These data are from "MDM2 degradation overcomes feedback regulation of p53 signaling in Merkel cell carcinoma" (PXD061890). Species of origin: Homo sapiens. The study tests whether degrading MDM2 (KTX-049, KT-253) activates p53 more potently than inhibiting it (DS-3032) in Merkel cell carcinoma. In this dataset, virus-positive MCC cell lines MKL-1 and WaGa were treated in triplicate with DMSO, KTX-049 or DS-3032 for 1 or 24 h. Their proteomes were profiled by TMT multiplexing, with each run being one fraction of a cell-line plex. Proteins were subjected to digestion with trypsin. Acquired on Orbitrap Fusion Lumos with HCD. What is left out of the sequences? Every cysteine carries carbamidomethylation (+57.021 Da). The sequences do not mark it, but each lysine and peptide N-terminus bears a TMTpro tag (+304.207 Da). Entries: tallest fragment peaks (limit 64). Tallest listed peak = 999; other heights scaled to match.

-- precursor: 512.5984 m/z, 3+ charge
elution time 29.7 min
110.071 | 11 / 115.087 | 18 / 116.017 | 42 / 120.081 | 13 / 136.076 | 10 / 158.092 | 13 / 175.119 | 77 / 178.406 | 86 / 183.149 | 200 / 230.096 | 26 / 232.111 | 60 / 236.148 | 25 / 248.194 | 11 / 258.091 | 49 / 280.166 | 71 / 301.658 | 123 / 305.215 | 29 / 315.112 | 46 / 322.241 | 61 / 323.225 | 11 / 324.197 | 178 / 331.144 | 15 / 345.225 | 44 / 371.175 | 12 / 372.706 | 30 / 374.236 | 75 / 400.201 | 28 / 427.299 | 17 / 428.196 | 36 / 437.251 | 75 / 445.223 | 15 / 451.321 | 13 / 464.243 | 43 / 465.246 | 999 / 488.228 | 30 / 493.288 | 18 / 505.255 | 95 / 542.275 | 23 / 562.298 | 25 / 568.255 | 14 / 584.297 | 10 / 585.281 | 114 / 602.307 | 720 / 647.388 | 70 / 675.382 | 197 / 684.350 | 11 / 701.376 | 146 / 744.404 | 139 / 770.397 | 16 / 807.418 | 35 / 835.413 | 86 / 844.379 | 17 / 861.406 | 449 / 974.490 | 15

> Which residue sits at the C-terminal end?
R, arginine.

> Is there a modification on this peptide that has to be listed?
Nope.

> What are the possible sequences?
1. CPICVPCGLR	99%

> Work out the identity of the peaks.
158.092: y1-NH3
175.119: y1
230.096: int. PC-CO
258.091: int. PC
301.658: y5^2
305.215: whole tag
315.112: int. PCG
331.144: int. CGL
345.225: y3
371.175: int. PIC
428.196: int. PCGL
437.251: a1
465.246: b1
488.228: y4-NH3
505.255: y4
562.298: b2
585.281: y5-NH3
602.307: y5
647.388: a3
675.382: b3
684.350: y6-NH3
701.376: y6
807.418: a4
835.413: b4
844.379: y7-NH3
861.406: y7
974.490: y8

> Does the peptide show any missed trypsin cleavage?
No missed sites.

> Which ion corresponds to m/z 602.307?
What appears at m/z 602.307 is y5, namely the last 5 residues (PCGLR), charge 1+.

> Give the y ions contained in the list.
y1, y3, y4, y5, y6, y7 and y8.

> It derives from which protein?
Exportin-5 (XPO5, Q9HAV4), residues 44 to 53.